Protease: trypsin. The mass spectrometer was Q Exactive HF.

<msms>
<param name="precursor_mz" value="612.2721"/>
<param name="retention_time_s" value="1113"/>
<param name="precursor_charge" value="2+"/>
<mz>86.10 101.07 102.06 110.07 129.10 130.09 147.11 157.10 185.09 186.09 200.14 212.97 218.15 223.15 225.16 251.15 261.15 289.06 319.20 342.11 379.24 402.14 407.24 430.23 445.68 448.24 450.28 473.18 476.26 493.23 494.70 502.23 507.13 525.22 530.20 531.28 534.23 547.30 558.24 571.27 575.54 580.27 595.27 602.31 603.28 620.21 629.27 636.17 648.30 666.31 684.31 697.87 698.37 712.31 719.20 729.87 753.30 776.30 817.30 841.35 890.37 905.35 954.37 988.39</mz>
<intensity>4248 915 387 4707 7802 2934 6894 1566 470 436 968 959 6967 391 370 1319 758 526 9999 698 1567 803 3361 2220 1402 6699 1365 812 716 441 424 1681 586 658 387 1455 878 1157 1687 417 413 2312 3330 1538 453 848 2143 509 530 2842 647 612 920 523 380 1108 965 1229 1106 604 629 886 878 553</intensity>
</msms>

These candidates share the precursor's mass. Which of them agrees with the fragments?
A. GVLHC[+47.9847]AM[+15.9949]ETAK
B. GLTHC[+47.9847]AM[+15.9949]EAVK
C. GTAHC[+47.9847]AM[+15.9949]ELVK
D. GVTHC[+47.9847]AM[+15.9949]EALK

Candidate A, GVLHC[+47.9847]AM[+15.9949]ETAK.

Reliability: 90%
Fragment annotation:
y1 +K	147.11
y2 +A	218.15
y3 +T	319.20
y4 +E	448.24
y5 +M[+15.9949]	595.27
y6 +A	666.31
y7 +C[+47.9847]	817.30
y9²⁺ +LH	534.23
b2 +GV	157.10
b4 +LH	407.24
b5 +C[+47.9847]	558.24
b6 +A	629.27
b7 +M[+15.9949]	776.30
b8 +E	905.35
y1-NH3	130.09
y2-H2O	200.14
y4-H2O	430.23
y5-CH4SO	531.28
y6-CH4SO	602.31
y6-H2O	648.30
y7-CH4SO	753.30
y9-CH4SO²⁺	502.23
y9-H2O²⁺	525.22
b7-CH4SO	712.31
b8-CH4SO	841.35
b9-H2O²⁺	494.70
a2	129.10
a4	379.24
prec-CH4SO²⁺	580.27
LH-CO internal	223.15
LH internal	251.15
HC[+47.9847] internal	289.06
LHC[+47.9847] internal	402.14
LHC[+47.9847]A internal	473.18
HC[+47.9847]AM[+15.9949] internal	507.13
imm(L/I)	86.10
imm(E)	102.06
imm(H)	110.07